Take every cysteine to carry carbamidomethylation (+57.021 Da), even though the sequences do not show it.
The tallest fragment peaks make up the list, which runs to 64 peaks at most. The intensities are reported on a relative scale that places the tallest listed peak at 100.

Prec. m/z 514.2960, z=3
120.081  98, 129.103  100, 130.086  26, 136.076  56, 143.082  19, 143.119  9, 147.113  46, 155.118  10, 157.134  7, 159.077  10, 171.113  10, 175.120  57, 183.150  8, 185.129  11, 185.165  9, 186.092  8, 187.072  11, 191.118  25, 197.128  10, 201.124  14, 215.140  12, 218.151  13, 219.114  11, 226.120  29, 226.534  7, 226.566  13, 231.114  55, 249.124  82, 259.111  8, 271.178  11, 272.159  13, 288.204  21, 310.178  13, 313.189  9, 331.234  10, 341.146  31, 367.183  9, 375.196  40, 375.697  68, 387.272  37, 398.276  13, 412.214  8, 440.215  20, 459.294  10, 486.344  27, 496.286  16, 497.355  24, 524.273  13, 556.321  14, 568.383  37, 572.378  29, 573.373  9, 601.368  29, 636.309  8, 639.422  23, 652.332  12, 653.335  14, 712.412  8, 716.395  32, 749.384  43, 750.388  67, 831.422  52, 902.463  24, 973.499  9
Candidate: KVVAVAAADDDVVLR [confident]
Modifications: none
Elemental formula: C67H117N19O22
Mass error: +2.7 ppm
Explained intensity: 25%
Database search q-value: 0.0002
Source protein: Phosphotransacetylase (Ferpe_0345, H9UAE3)
Position in protein: 17-31
Taxon: Fervidobacterium pennivorans
Precursor neutral mass: 1539.866 Da
Order not fixed by the main ion series: K1-A4, V5-A6
Ions assigned:
| m/z | ion |
|---|---|
| 155.118 | b3-H2O++ |
| 175.120 | y1 |
| 271.178 | y2-NH3 |
| 288.204 | y2 |
| 313.189 | int AVAA |
| 387.272 | y3 |
| 398.276 | b4 |
| 486.344 | y4 |
| 568.383 | b6 |
| 601.368 | y5 |
| 639.422 | b7 |
| 716.395 | y6 |
| 831.422 | y7 |
| 902.463 | y8 |
| 973.499 | y9 |

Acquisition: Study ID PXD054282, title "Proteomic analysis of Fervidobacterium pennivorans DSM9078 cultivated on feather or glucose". Sample origin: Fervidobacterium pennivorans DSM 9078. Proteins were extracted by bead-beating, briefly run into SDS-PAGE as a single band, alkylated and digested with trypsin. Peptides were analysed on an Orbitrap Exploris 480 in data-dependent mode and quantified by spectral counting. Sample conditions: strain: DSM 9078; genome: CP003260. Digestion of the proteins employed trypsin. These spectra were measured on Orbitrap Exploris 480.